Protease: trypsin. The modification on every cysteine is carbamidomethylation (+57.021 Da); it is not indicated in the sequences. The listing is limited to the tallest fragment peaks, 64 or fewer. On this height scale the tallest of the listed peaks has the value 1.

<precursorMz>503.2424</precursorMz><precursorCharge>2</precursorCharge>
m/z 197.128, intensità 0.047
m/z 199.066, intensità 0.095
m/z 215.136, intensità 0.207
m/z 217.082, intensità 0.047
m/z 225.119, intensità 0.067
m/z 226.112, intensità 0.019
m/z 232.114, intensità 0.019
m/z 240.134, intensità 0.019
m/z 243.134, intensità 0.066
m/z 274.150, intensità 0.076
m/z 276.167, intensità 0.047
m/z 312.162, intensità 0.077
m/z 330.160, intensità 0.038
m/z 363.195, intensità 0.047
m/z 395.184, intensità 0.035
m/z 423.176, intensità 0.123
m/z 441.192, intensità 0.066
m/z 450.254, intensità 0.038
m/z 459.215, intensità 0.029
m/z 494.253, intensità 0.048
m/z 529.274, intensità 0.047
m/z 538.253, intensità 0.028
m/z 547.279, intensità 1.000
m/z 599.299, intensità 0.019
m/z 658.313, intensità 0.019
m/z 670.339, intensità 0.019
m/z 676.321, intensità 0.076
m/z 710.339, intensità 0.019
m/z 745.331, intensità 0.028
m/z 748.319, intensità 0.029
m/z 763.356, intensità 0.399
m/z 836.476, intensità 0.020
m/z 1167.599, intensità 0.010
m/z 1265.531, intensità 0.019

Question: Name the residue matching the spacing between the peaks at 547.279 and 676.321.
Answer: Gap 129.042: glutamate (E), residue mass 129.043.

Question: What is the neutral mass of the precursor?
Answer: 1004.470 Da, i.e. (m/z − 1.00728) × 2.

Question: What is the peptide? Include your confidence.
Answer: ELSEPSSTR, 0.99

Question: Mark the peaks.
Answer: 547.279: y5; 763.356: y7; 215.136: a2; 312.162: b3-H2O; 676.321: y6; 274.150: y5++; 225.119: b2-H2O; 243.134: b2; 441.192: b4-H2O; 494.253: precursor-H2O++; 217.082: internal SE; 276.167: y2; 363.195: y3; 529.274: y5-H2O; 330.160: b3; 459.215: b4; 538.253: b5-H2O; 745.331: y7-H2O; 658.313: y6-H2O

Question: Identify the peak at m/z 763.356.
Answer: Peak m/z 763.356 -> y7: the last 7 residues (SEPSSTR), charge 1+.